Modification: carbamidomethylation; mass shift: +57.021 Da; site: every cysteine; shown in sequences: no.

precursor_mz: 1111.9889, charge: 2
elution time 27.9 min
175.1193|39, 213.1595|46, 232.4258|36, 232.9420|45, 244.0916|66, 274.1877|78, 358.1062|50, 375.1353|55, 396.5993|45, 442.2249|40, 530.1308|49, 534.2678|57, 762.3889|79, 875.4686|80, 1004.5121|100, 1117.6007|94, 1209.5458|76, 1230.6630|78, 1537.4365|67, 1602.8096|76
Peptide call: none found

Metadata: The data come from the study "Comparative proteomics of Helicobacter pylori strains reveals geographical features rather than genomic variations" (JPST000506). Digestion of the proteins employed trypsin.